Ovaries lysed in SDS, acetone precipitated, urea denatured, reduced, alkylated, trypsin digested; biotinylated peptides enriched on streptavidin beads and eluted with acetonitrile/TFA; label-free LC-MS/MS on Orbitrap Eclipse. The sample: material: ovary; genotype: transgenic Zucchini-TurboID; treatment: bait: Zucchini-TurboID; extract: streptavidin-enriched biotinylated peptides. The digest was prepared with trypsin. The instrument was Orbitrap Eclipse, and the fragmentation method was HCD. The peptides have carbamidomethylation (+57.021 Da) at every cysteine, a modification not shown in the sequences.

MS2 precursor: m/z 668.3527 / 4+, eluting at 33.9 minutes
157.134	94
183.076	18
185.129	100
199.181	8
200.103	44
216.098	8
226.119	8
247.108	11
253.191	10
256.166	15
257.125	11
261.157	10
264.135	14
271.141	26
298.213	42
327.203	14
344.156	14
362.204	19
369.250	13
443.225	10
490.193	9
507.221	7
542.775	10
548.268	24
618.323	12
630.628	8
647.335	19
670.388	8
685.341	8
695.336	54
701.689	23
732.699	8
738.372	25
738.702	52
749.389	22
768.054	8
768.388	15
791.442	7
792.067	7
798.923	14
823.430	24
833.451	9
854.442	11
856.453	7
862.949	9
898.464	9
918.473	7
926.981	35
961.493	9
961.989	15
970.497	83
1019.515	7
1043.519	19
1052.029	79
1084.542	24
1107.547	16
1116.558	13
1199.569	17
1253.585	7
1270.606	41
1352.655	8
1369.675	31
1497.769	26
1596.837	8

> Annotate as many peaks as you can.
ion	m/z
y2	261.16
y3	362.20
y5	548.27
y6	695.34
y7	823.43
y8	970.50
y9	1084.54
y9^2	542.78
y10	1199.57
y11	1270.61
y12	1369.68
y12^2	685.34
y13	1497.77
y13^2	749.39
y14	1596.84
y14^2	798.92
y15^2	862.95
y16^2	898.46
y17^2	926.98
y17^3	618.32
y18^3	647.34
y19^2	1052.03
y19^3	701.69
y21^3	768.05
b2	185.13
b3	298.21
b4	369.25
y11-NH3	1253.59
y12-NH3	1352.66
y15-NH3^2	854.44
y17-NH3^2	918.47
y18-H2O^2	961.49
y18-NH3^2	961.99
y19-NH3^2	1043.52
y20-NH3^2	1107.55
a2	157.13
internal AQ	200.10
internal TN	216.10
internal IAA	256.17
internal GAQ	257.13
internal AAQ	271.14
internal SGAQ	344.16
y21^3 13C	768.39

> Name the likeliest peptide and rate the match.
ALIAAQYSGAQVKVADNFKFGETNK
Probability: 99%